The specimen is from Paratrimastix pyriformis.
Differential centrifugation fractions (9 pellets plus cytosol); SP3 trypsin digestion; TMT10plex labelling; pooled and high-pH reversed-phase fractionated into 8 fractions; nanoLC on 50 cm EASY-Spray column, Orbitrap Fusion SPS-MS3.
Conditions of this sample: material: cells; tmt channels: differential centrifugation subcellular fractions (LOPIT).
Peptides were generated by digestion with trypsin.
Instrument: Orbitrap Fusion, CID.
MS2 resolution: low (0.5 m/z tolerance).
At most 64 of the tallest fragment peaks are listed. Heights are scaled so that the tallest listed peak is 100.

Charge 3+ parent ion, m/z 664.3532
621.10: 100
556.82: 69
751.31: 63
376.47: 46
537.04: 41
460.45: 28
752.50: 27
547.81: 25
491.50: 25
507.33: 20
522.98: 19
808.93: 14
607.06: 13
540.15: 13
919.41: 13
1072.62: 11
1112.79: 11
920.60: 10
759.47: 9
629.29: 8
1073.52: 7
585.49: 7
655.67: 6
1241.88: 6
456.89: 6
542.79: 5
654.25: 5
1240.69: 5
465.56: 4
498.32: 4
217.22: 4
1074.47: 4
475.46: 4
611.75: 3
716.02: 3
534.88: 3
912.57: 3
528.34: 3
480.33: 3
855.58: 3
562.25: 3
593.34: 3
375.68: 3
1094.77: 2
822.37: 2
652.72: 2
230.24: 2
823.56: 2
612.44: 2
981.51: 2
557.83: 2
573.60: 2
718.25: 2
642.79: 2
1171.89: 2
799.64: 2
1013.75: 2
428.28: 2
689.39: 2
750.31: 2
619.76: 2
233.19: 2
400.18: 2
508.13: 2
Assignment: [+229.1629]-LHIFDGC[+57.0215]PAPYDK[+229.1629] - very strong
Theoretical neutral mass: 1990.0388 Da; Precursor error: -0.5 ppm; Cleavages seen: 10 of 12; Residues whose order the peaks leave open: L1-H2, F4-D5
Fragment ions: 376.47 (y1), 456.89 (b6²⁺), 460.45 (y6²⁺), 480.33 (b2), 491.50 (y2), 537.04 (b7²⁺), 540.15 (y7²⁺), 585.49 (b8²⁺), 593.34 (b3), 621.10 (b9²⁺), 654.25 (y3), 751.31 (y4 or b11²⁺), 822.37 (y5), 855.58 (b5), 912.57 (b6), 919.41 (y6), 1072.62 (b7), 1073.52 (b7+i), 1240.69 (b9)